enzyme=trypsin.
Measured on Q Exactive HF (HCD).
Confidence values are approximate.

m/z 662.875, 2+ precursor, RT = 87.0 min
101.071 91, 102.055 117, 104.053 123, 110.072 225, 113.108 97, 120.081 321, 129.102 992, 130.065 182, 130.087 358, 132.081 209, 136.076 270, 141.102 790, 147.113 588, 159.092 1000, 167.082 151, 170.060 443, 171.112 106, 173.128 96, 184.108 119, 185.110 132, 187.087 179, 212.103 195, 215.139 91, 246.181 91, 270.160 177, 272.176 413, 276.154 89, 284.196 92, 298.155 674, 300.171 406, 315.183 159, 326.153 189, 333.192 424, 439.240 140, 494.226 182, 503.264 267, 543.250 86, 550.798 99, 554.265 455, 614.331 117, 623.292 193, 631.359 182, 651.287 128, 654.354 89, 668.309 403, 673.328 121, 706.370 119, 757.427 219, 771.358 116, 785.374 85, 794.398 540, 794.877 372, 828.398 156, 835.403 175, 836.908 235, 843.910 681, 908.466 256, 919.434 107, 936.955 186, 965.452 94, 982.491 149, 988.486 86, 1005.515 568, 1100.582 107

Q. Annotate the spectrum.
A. imm W = 159.092 | y1-H2O = 129.102 | y1 = 147.113 | b6²⁺ = 333.192 | y1-NH3 = 130.087 | imm F = 120.081 | imm H = 110.072 | y6 = 757.427 | imm E = 102.055 | b2 = 171.112 | b3 = 284.196 | y2 = 246.181 | precursor-NH3²⁺ = 654.354

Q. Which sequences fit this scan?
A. GLLFHPEWVVK
Conf.: confident

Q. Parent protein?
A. Transportin-2 (Tnpo2, Q99LG2), residues 401 to 411.

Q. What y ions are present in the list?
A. y1, y2 and y6.